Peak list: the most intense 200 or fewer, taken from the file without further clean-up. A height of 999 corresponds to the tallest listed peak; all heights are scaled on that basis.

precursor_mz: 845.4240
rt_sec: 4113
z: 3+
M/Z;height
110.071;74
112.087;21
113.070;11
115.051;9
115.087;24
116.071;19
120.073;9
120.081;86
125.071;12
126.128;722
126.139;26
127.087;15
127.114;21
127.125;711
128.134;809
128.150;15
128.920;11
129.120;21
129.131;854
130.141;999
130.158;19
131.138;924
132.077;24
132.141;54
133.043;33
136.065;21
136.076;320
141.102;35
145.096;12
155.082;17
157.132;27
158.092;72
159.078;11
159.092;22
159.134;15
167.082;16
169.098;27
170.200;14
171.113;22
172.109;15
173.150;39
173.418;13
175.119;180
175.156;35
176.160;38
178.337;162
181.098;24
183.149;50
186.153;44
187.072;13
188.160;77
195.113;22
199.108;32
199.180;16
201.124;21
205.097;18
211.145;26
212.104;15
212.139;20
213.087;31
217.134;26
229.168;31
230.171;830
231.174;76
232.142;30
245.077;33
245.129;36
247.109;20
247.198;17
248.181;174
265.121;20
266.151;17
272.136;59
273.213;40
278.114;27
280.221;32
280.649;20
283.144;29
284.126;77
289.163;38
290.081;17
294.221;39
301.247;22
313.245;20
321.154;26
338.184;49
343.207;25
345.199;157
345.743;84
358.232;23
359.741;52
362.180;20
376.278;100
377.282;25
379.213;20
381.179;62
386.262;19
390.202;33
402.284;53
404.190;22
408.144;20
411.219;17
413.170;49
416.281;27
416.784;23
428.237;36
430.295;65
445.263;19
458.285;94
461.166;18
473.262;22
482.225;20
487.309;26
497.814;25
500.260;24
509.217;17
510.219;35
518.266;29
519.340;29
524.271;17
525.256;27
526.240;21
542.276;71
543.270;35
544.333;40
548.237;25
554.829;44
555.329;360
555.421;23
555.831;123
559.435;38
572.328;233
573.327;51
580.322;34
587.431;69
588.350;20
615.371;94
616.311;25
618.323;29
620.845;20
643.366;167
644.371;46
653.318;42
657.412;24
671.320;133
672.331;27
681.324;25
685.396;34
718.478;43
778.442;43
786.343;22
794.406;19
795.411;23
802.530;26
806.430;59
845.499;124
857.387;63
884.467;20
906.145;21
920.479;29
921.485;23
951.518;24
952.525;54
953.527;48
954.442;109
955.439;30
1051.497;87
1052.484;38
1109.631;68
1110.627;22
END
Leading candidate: [+229.1629]-K[+229.1629]MLYDMENPPADEYFGR [secure, 99%]
Elemental formula: C108[13C]8H174N24[15N]2O33S2
Calculated monoisotopic mass: 2533.2387 Da
Precursor mass error: +4.5 ppm
Bonds covered: 15 of 16
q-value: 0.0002
Species: Homo sapiens
Precursor neutral mass: 2533.250 Da
Residues whose order the peaks leave open: E7-N8
Fragment ions:
112.087,immonium R-NH3
120.081,immonium F
126.128,reporter ion
127.125,reporter ion
128.134,reporter ion
129.131,reporter ion
130.141,reporter ion
131.138,reporter ion
132.141,reporter ion M+1
136.076,immonium Y
158.092,y1-NH3+
175.119,y1+
230.171,whole tag
231.174,whole tag M+1
232.142,y2+
266.151,internal PPA
284.126,internal PAD
294.221,b1++
359.741,b2++
362.180,y3-NH3+
379.213,y3+
381.179,internal PPAD
408.144,internal DEY
413.170,internal PADE
416.281,b3++
416.784,b3++ M+1
497.814,b4++
525.256,y4-NH3+
526.240,y9++
542.276,y4+
555.329,b5++
555.831,b5++ M+1
559.435,a1+
587.431,b1+
620.845,b6++
653.318,y5-H2O+
671.320,y5+
718.478,b2+
786.343,y6+
857.387,y7+
954.442,y8+
955.439,y8+ M+1
1051.497,y9+

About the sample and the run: Sample source (organism): Homo sapiens. The study screens proteins in lower extremity arteries from patients with type 2 diabetes and from non-diabetic controls to find therapeutic targets for diabetic vascular complications. Three diabetic and three control artery samples, obtained at amputation, were labelled with a 6-plex TMT and measured together in repeated injections. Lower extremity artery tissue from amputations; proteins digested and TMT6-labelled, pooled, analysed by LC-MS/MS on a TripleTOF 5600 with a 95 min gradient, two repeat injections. Sample conditions: material: lower extremity artery. Protease: trypsin. Spectra were acquired by HCD fragmentation; the instrument was TripleTOF 5600.